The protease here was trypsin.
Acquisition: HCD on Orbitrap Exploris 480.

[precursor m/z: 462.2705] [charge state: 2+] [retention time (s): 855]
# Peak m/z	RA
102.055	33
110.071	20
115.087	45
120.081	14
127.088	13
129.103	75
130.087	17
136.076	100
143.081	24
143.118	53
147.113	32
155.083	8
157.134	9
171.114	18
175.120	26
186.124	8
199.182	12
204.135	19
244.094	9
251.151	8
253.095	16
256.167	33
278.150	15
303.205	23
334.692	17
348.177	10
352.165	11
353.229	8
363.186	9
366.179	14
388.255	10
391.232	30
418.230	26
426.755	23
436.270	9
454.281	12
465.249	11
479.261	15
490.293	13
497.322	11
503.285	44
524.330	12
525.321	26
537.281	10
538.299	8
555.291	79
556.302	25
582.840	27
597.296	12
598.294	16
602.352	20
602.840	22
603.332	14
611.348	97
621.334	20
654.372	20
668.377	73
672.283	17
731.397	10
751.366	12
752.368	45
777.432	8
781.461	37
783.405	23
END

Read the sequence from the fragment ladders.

The neutral mass of the precursor (m/z 462.2705, 2+) is 922.526 Da.

y series (read from the C-terminus; start 19.018, water plus a proton):
y1 147.113: +128.095 = K
y2 204.135: +57.022 = G
y3 303.205: +99.070 = V
y4 418.230: +115.025 = D
y5 555.291: +137.061 = H
y6 668.377: +113.086 = L/I
y7 781.461: +113.084 = L/I
Last y -> MH+ (whole peptide): 142.07 = maybe A + A

b ladder as read from the N-terminus, with a proton (1.007) as the base:
b2 143.081: +142.074 = maybe A + A
b3 256.167: +113.086 = L/I
b? 621.334: +365.167 = a stretch of undetermined residues
b? 777.432: +156.098 = maybe R, or G + V; order not shown
Delta (MH+ - H2O - last b): 128.09 = K

Together the steps give <gap 142.074>LLHDVGK, with each open stretch written as its mass. L = Leu or Ile.

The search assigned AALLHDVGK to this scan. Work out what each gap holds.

142.074 Da is AA, whose residues add up to 142.074.
Total: 922.524 Da calculated, 922.526 Da from the precursor.

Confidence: 99%
Annotation:
y5 555.291
y1-H2O 129.103
y6 668.377
a2 115.087
y7 781.461
b3 256.167
y1 147.113
y7 2+ 391.232
y4 418.230
b2 143.081
y8 2+ 426.755
y3 303.205
immonium H 110.071
b6 621.334
y2 204.135
y1-NH3 130.087
y6 2+ 334.692
y5 2+ 278.150
internal LLHD 479.261
b6-H2O 603.332
internal LHD 366.179
internal HDV 352.165
internal LHDV 465.249
y5-H2O 537.281
y2-H2O 186.124
b8 777.432